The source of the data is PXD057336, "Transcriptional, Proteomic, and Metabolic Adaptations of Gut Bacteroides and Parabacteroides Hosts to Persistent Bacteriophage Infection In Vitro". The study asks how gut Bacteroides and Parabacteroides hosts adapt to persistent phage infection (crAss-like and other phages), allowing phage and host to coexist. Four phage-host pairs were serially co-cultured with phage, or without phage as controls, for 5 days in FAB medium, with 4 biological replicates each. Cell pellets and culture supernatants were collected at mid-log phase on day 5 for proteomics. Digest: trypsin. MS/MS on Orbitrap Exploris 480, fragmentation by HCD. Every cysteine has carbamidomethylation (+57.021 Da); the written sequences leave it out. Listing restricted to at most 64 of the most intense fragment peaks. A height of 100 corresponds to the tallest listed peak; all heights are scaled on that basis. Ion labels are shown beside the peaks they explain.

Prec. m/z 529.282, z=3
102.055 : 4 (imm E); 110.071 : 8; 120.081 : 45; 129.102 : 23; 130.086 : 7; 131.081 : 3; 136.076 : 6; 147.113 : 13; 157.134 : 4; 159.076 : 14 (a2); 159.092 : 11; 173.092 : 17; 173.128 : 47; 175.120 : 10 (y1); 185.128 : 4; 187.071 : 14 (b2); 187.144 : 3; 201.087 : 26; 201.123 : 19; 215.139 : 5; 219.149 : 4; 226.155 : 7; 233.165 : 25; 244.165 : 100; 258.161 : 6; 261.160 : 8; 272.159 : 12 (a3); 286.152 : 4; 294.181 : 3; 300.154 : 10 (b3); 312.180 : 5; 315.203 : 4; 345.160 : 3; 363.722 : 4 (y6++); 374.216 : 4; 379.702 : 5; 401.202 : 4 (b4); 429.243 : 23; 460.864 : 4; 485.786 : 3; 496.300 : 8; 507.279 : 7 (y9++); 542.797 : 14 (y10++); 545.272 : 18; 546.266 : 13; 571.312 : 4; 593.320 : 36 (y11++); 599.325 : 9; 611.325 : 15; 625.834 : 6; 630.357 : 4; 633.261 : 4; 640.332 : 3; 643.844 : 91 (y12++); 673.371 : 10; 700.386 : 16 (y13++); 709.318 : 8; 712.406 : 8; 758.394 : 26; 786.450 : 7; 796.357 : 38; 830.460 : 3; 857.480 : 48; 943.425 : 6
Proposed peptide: DAITTATGEAIRNPR
ID confidence: high
Modifications: none
Intensity explained: 25%
Bonds covered: 7 of 14
Neutral mass: 1584.824 Da
Likely interfering peptide: LFSYGDAQR [z=2] - b2 at 261.160; y3 at 374.216; y5 at 546.266; y7 at 796.357; y8 at 943.425